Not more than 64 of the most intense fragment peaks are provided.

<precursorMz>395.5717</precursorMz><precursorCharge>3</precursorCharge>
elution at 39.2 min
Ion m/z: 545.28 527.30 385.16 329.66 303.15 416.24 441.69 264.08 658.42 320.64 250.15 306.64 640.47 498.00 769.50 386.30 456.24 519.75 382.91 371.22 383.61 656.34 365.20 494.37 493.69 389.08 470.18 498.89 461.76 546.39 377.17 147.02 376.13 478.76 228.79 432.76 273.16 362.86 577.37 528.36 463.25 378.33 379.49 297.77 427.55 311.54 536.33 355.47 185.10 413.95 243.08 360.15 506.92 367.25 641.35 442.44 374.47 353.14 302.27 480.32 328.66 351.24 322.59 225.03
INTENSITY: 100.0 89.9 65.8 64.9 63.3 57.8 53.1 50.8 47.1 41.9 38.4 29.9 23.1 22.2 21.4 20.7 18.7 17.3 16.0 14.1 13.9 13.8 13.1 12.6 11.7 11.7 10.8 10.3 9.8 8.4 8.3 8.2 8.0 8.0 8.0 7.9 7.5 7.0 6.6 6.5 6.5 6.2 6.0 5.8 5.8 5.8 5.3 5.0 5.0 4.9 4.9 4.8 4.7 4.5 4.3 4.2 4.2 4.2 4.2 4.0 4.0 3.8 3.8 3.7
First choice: IRDAALELGVK (probable)
Mass error: +0.7 ppm
Cleavages seen: 8 of 10
Stretches of unproven order: R2-A4
Identified fragments: 545.28: y5, 527.30: b5, 385.16: b3 or b7(2+), 329.66: y6(2+), 303.15: y3, 416.24: y4, 441.69: b8(2+), 264.08: b5(2+), 658.42: y6, 320.64: b6(2+), 640.47: b6 or y6-18, 769.50: b7, 456.24: b4, 519.75: b10(2+), 365.20: y7(2+), 470.18: b9(2+), 461.76: b9-17(2+) or b9-18(2+), 546.39: y5+i, 147.02: y1, 273.16: y5(2+), 528.36: b5+i, 536.33: y10(2+), 367.25: b3-18

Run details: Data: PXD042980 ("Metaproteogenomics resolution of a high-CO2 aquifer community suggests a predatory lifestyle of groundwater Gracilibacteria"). Recorded for this sample: organism: groundwater microbial community; material: filtered groundwater biomass; setting: high-CO2 cold-water geyser groundwater; extract: SDS protein extract, in-gel tryptic digest. Protease used: trypsin. For these measurements the instrument was LTQ Orbitrap Elite and fragmentation was done by CID. MS2 resolution: low (0.5 m/z tolerance).